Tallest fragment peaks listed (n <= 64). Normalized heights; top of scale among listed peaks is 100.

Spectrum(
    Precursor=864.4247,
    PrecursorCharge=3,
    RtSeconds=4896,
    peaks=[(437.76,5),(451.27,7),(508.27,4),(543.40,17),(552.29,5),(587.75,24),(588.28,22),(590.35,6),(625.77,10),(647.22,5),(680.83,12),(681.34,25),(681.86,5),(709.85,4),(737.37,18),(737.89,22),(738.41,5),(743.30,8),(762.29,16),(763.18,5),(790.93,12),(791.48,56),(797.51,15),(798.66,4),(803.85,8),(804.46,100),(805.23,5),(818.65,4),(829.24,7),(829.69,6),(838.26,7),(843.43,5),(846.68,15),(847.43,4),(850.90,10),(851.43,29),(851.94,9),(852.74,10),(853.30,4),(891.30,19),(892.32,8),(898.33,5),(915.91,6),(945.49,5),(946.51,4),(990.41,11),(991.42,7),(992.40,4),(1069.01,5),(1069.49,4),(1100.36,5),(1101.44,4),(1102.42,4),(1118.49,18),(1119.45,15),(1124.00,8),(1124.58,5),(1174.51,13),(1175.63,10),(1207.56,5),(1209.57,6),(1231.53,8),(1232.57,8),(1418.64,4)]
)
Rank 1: (tmtpro)-QALAEGASAAWLQVEDDNDGAR (probable, 90%)
Modifications: a TMTpro tag on the N-terminus
Chemical formula: C103[13C]7H172N30[15N]2O40
Mass error: -2.4 ppm
Cleavages seen: 8 of 21
Protein match: N-acetyltransferase domain-containing protein (KY5_5240c, A0A291QFC5)
Location: 264-285
Protein's organism: Streptomyces formicae
Ion assignments: 647.22 [y6]; 681.34 [b11^2+]; 737.89 [b12^2+]; 762.29 [y7]; 763.18 [y7 iso1]; 851.43 [b14^2+]; 891.30 [y8]; 892.32 [y8 iso1]; 945.49 [b7]; 990.41 [y9]; 991.42 [y9 iso1]; 1100.36 [y10-H2O]; 1118.49 [y10]; 1119.45 [y10 iso1]; 1174.51 [b10]; 1175.63 [b10 iso1]; 1231.53 [y11]

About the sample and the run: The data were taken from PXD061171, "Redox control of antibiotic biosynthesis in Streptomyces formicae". Biological source: Streptomyces formicae. The sample: material: whole-cell biomass; medium: SFM agar; time: 5 days growth. Digestion enzyme: trypsin. Spectra were recorded on Orbitrap Eclipse using CID fragmentation. Fragment m/z values are accurate only to about 0.5.